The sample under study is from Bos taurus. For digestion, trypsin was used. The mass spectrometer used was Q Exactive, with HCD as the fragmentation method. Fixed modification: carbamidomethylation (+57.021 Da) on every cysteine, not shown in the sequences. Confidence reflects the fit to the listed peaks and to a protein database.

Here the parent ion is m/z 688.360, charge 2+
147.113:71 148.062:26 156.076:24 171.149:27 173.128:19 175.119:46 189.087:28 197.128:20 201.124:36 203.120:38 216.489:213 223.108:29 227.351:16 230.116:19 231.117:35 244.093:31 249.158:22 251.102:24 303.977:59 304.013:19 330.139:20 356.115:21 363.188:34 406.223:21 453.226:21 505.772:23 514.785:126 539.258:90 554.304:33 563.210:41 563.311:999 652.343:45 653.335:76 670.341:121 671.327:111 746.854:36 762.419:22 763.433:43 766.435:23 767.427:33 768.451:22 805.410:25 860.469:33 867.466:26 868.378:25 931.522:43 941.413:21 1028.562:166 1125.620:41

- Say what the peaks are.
  147.113 y1, 189.087 int TS, 223.108 a2, 251.102 b2, 363.188 y3, 514.785 y10++, 554.304 y11-H2O++, 563.311 y11++, 860.469 y8, 1028.562 y10, 1125.620 y11

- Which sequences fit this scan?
  YSPPATSPLVSEK
Est. probability: 0.99

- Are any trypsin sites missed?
  Missed cleavages: none.

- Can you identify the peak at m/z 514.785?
  Ion: y10++. m/z: 514.785. Corresponds to the last 10 residues (PATSPLVSEK), charge 2+.